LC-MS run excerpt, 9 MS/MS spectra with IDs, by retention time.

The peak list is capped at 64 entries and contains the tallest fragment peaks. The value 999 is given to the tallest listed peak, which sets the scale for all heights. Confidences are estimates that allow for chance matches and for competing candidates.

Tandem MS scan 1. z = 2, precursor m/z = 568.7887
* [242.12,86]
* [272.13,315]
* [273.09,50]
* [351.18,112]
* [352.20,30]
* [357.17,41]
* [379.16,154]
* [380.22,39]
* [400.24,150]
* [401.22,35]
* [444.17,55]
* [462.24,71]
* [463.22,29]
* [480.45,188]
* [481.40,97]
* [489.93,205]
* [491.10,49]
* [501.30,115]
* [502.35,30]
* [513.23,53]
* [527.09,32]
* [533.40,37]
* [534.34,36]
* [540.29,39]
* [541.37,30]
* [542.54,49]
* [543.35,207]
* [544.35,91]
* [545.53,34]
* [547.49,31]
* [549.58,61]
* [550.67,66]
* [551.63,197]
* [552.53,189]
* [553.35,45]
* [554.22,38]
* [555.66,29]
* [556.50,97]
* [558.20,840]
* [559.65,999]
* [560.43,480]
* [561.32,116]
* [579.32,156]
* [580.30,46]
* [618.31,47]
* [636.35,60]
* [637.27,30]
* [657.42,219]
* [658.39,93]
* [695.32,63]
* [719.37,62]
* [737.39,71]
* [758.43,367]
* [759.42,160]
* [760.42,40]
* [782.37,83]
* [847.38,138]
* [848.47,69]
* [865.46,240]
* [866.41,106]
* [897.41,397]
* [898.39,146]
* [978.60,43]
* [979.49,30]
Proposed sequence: SAGYTVGTQPR
ID confidence: 0.99
Fragment ions:
272.13 → y2
351.18 → a4
379.16 → b4
380.22 → b4 isotope
400.24 → y3
401.22 → y3 isotope
462.24 → b5-18
463.22 → b5-18 isotope
489.93 → y9^2
501.30 → y4
502.35 → y4 isotope
540.29 → y5-18
558.20 → y5
559.65 → prec-18^2
579.32 → b6
580.30 → b6 isotope
618.31 → b7-18
636.35 → b7
637.27 → b7 isotope
657.42 → y6
658.39 → y6 isotope
719.37 → b8-18
737.39 → b8
758.43 → y7
759.42 → y7 isotope
847.38 → b9-18
865.46 → b9
866.41 → b9 isotope
978.60 → y9
979.49 → y9 isotope

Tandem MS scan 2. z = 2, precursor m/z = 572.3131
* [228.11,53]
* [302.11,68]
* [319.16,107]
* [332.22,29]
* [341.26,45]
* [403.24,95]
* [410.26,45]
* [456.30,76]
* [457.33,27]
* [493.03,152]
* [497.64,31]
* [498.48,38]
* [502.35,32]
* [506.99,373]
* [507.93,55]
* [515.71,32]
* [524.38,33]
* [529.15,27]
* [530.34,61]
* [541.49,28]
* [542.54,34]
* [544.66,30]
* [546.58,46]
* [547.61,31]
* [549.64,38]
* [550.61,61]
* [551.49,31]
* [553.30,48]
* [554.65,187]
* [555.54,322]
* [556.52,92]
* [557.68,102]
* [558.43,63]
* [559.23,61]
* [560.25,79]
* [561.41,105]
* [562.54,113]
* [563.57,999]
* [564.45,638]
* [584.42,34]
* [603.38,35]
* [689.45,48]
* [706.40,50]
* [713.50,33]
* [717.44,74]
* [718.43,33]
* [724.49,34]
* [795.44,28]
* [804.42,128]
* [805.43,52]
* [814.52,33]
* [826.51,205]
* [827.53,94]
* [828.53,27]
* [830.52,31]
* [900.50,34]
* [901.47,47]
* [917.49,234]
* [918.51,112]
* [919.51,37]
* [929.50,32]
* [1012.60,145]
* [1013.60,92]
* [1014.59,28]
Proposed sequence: QNAINTVAANK
ID confidence: 0.90
Fragment ions:
332.22 → y3
403.24 → y4
410.26 → b4-17
502.35 → y5
524.38 → b5-17
563.57 → prec-18^2
603.38 → y6
717.44 → y7
718.43 → y7 isotope
724.49 → b7-17
795.44 → b8-17
830.52 → y8
901.47 → y9

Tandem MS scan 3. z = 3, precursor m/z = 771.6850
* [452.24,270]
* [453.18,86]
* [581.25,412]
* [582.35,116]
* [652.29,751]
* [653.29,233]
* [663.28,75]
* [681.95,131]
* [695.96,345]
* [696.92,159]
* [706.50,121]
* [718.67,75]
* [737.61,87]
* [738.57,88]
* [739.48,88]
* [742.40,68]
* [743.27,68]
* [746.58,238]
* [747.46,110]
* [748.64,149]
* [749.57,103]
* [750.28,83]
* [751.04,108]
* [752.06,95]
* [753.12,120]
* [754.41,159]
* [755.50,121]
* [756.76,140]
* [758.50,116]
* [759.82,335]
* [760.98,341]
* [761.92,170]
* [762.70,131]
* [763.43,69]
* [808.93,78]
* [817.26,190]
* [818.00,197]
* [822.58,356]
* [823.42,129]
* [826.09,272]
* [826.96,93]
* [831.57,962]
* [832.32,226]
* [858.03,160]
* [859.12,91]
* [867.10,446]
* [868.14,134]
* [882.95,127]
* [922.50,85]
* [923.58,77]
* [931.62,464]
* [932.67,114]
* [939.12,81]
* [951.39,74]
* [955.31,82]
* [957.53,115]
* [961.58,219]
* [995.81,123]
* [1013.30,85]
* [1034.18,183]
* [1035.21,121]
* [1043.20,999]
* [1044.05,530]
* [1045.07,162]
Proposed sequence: VEYGTLGNHEFDEGLAEYNR
ID confidence: 0.99
Fragment ions:
452.24 → y3
453.18 → y3 isotope
581.25 → y4
582.35 → y4 isotope
652.29 → y5
653.29 → y5 isotope
663.28 → b6
681.95 → b12^2
695.96 → y18^3
746.58 → b13^2
822.58 → y7
823.42 → y7 isotope
826.09 → y14^2
831.57 → b15^2
867.10 → b16^2
931.62 → b17^2
951.39 → y8
961.58 → y17^2
1013.30 → b18^2
1043.20 → y18^2

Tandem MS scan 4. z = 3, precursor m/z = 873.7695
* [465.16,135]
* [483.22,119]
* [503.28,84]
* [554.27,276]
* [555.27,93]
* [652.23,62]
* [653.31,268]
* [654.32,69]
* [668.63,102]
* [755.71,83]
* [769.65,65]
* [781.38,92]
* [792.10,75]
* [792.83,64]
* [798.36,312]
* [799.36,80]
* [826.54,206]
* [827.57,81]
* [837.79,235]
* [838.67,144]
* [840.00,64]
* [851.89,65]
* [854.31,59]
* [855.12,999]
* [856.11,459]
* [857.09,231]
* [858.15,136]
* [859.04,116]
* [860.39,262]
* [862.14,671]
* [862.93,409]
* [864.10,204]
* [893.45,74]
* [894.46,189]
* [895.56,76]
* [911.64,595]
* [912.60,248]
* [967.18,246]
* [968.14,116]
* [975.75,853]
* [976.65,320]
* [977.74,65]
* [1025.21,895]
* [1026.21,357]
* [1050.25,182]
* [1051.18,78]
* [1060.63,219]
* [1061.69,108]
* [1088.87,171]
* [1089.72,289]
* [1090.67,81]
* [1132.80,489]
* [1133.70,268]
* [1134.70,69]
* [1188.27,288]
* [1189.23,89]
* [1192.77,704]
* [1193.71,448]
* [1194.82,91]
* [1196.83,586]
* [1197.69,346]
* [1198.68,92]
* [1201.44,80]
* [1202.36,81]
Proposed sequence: QVQSGAVQIGNSDLFAEEKDGIDAK
ID confidence: 0.99
Fragment ions:
483.22 → b5-17
503.28 → y5
554.27 → b6-17
555.27 → b6-17 isotope
652.23 → b7-18
653.31 → b7-17
654.32 → b7-17 isotope
668.63 → y12^2
755.71 → y22^3
769.65 → y14^2
781.38 → b8-17
798.36 → b8
799.36 → b8 isotope
826.54 → y15^2
855.12 → y16^2
893.45 → b9-18
894.46 → b9-17
895.56 → b9-17 isotope
911.64 → y17^2 or b9
975.75 → y18^2
1025.21 → y19^2
1050.25 → b20-18^2
1060.63 → y20^2
1132.80 → y22^2
1192.77 → b23-18^2
1196.83 → y23^2
1201.44 → b23^2

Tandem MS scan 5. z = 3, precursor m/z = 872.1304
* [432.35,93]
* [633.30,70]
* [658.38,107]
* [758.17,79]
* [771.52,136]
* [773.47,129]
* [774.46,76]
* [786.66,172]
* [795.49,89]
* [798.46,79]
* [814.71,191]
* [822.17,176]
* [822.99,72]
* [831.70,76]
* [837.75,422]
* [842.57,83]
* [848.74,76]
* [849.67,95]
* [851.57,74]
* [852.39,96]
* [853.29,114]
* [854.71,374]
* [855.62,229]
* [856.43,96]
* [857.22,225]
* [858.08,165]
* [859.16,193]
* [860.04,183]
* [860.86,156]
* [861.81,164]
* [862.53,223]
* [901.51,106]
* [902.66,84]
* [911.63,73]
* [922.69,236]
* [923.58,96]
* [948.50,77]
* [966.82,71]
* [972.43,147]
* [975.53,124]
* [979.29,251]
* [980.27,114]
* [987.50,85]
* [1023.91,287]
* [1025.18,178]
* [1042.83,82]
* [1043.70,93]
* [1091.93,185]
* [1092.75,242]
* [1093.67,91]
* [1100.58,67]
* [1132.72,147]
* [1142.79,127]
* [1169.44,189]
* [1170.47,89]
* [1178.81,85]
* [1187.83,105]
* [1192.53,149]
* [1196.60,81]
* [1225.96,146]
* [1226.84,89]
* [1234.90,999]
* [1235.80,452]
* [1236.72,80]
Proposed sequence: IAATDSVIN(deam)TLSGQQAAAQNQVTAIK
ID confidence: 0.85
Fragment ions:
432.35 → y4
658.38 → b7
758.17 → y15^2
771.52 → b8
773.47 → y7
774.46 → y7 isotope
786.66 → b16^2
814.71 → y16^2
822.17 → b17^2
901.51 → y8
922.69 → y18^2
972.43 → y9
979.29 → y19^2
987.50 → b10
1042.83 → b21^2
1043.70 → y10
1100.58 → b11
1142.79 → b23^2
1234.90 → b25^2

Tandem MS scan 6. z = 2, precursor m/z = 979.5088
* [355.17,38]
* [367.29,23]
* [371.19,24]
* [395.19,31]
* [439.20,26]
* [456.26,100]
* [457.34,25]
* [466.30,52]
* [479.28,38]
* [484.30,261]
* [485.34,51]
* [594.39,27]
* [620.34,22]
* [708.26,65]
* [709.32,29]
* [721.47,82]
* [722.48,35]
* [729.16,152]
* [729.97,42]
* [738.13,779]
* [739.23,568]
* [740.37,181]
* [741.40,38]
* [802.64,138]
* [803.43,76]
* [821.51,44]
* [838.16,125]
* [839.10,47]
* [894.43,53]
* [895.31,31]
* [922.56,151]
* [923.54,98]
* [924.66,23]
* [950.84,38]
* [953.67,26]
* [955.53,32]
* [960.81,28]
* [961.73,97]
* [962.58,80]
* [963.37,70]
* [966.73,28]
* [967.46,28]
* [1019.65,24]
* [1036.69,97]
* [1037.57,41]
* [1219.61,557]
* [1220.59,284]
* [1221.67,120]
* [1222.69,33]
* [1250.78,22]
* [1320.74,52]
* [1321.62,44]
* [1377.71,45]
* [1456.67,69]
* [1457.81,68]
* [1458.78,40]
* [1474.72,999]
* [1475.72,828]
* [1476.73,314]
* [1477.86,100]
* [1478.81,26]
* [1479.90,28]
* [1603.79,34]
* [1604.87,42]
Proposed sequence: GLLAEPGTPSITLNDSSTGK
ID confidence: 0.99
Fragment ions:
355.17 → b4
456.26 → a5
466.30 → b5-18
479.28 → y5
484.30 → b5
485.34 → b5 isotope
594.39 → y6
620.34 → b7-18
708.26 → y7
709.32 → y7 isotope
721.47 → b8-18
722.48 → b8-18 isotope
729.16 → y15-18^2
738.13 → y15^2
802.64 → y16^2
821.51 → y8
838.16 → y17^2
894.43 → y18^2
922.56 → y9
923.54 → b10
924.66 → b10 isotope
1036.69 → b11
1037.57 → b11 isotope
1219.61 → y12
1220.59 → y12 isotope
1250.78 → b13
1320.74 → y13
1321.62 → y13 isotope
1377.71 → y14
1456.67 → y15-18
1474.72 → y15
1475.72 → y15 isotope
1479.90 → b15
1603.79 → y16
1604.87 → y16 isotope

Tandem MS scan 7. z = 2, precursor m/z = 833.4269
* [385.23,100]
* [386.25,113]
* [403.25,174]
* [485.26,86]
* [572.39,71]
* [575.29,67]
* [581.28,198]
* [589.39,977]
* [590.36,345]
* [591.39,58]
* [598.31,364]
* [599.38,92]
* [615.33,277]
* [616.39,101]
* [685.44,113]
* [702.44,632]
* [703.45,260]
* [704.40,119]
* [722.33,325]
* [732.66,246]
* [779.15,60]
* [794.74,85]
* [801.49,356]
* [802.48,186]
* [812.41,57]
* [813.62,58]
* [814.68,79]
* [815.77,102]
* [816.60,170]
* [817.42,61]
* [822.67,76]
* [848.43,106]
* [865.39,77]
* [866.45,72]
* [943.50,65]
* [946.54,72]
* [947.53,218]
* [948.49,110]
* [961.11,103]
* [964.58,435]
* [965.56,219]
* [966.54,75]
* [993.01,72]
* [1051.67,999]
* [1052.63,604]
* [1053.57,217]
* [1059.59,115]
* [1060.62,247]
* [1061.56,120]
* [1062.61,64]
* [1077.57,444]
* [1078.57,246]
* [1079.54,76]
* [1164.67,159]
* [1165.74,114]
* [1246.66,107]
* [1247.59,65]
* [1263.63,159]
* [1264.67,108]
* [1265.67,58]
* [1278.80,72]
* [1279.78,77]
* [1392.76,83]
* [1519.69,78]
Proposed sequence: MAANNISYVIWQQK
ID confidence: 0.99
Fragment ions:
385.23 → y3-18
386.25 → y3-17
403.25 → y3
485.26 → b5-17
572.39 → y4-17
589.39 → y4
590.36 → y4 isotope
598.31 → b6-17
599.38 → b6-17 isotope
615.33 → b6
616.39 → b6 isotope
685.44 → y5-17
702.44 → y5
703.45 → y5 isotope
732.66 → y12^2
801.49 → y6
802.48 → y6 isotope
848.43 → b8-17
865.39 → b8
947.53 → y7-17 or b9-17
964.58 → y7
965.56 → y7 isotope
1051.67 → y8
1052.63 → y8 isotope
1059.59 → b10-18
1060.62 → b10-17
1061.56 → b10-17 isotope
1077.57 → b10
1078.57 → b10 isotope
1164.67 → y9
1165.74 → y9 isotope
1246.66 → b11-17
1247.59 → b11-17 isotope
1263.63 → b11
1264.67 → b11 isotope
1278.80 → y10
1392.76 → y11
1519.69 → b13

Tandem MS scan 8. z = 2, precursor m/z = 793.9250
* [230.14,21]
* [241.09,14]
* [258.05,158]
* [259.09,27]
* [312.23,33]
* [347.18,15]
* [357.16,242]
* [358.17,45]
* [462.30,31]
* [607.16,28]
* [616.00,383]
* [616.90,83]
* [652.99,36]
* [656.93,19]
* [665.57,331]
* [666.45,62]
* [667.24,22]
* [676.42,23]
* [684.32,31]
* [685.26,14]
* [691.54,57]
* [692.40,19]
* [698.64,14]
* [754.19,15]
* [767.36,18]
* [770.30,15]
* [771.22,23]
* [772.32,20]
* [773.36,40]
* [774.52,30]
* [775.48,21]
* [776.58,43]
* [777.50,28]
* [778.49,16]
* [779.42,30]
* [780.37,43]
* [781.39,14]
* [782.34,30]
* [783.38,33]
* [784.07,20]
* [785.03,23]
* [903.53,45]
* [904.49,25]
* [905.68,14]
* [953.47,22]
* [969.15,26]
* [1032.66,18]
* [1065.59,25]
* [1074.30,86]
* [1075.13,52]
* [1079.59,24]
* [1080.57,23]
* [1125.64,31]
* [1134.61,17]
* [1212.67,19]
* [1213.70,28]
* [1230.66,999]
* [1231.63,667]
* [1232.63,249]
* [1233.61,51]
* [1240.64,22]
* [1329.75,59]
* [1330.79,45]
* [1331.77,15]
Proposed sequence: WAVPTEINTLDLSK
ID confidence: 0.99
Fragment ions:
230.14 → a2
258.05 → b2
357.16 → b3
358.17 → b3 isotope
462.30 → y4
616.00 → y11^2
665.57 → y12^2
676.42 → y6
684.32 → b6
685.26 → b6 isotope
773.36 → y7-17
779.42 → b7-18
785.03 → prec-18^2
903.53 → y8
904.49 → y8 isotope
1125.64 → b10
1213.70 → y11-17
1230.66 → y11
1231.63 → y11 isotope
1240.64 → b11
1329.75 → y12
1330.79 → y12 isotope

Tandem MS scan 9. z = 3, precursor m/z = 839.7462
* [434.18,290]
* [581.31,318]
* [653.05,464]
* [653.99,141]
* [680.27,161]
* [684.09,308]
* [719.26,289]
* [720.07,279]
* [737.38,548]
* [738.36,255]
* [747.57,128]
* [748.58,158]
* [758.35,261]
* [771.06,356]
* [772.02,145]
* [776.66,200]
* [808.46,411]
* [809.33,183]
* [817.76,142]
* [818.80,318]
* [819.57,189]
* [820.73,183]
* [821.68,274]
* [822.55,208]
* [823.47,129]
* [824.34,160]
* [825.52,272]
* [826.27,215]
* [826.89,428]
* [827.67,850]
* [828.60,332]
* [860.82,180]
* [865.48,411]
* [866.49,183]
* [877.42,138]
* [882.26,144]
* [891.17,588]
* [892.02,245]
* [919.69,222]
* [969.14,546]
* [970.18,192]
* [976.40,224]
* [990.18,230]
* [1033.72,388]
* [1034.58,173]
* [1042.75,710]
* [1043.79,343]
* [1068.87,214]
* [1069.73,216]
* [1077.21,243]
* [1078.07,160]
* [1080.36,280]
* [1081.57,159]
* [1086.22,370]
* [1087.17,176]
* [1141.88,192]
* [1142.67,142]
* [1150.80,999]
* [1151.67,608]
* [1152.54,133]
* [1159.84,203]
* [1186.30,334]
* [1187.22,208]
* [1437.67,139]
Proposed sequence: AQYASGADIVYQVAGGTGAGVFSEAK
ID confidence: 0.99
Fragment ions:
434.18 → y4 or b4
581.31 → y5
680.27 → y6
684.09 → b13^2
737.38 → y7
738.36 → y7 isotope
776.66 → b16^2
808.46 → y8
809.33 → y8 isotope
826.89 → b17^2
865.48 → y9
866.49 → y9 isotope
877.42 → b9 or y18^2
891.17 → b19^2
919.69 → b20^2
969.14 → b21^2
976.40 → b10
990.18 → y21-18^2
1033.72 → b22-18^2 or y22-18^2
1042.75 → y22^2 or b22^2
1077.21 → b23-18^2
1086.22 → b23^2
1150.80 → b24^2
1159.84 → y24^2
1186.30 → b25^2
1437.67 → b14

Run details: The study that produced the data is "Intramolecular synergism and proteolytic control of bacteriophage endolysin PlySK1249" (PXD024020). The study covers Streptococcus agalactiae FSL S3-026 and Streptococcus dysgalactiae subsp. equisimilis SK1249. The study examines how the multidomain architecture of the Streptococcus dysgalactiae phage endolysin PlySK1249 (amidase, LysM binding and CHAP endopeptidase domains) contributes to lysis and how host cell wall proteases cleave it. LC-MS/MS was used for three purposes: peptidoglycan digests from the full enzyme and truncated constructs, gel bands of proteolysed endolysin, and size-exclusion fractions of a cell wall protein extract, to identify the proteases. Proteins were subjected to digestion with trypsin. The fragment scans are low resolution (about ±0.5 m/z).